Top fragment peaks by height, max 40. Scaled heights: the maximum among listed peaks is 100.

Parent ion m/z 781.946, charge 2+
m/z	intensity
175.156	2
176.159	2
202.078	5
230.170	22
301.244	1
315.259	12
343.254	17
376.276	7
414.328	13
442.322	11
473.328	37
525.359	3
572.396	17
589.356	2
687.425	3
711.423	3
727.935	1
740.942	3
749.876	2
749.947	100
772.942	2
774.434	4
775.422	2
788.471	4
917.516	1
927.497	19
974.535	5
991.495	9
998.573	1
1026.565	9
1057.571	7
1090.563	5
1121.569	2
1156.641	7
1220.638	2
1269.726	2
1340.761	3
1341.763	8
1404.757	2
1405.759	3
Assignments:
- 376.276: y1 +K(+229.16)
- 473.328: y2 +P
- 572.396: y3 +V
- 687.425: y4 +D
- 788.471: y5 +T
- 917.516: y6 +E
- 974.535: y7 +G
- 1121.569: y8 +M(+15.99)
- 1220.638: y9 +V
- 343.254: b1 +(+229.16)-I
- 442.322: b2 +V
- 589.356: b3 +M(+15.99)
- 775.422: b5 +GE
- 991.495: b7 +TD
- 1090.563: b8 +V
- 1057.571: y8-CH4SO
- 1156.641: y9-CH4SO
- 525.359: b3-CH4SO
- 711.423: b5-CH4SO
- 927.497: b7-CH4SO
- 1026.565: b8-CH4SO
- 315.259: a1
- 414.328: a2
- 749.947: parent-CH4SO++
- 772.942: parent-H2O++
- 230.170: whole tag
Candidates, best first:
  (+229.16)-IVM(+15.99)GETDVPK(+229.16) (99%)
Modifications: a TMT 6/10/11-plex tag on the N-terminus, oxidation on M3 and a TMT 6/10/11-plex tag on K10
Cleavages seen: 9 of 9
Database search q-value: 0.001
Neutral mass: 1561.877 Da
Residues whose order the peaks leave open: none

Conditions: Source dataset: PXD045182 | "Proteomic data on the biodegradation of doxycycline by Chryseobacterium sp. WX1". Taxon: Chryseobacterium sp. P567. Sample details: strain: WX1; material: cells; time: 24 h; medium: doxycycline degradation medium. The proteins underwent trypsin digestion. These are HCD spectra acquired on Orbitrap Exploris 480.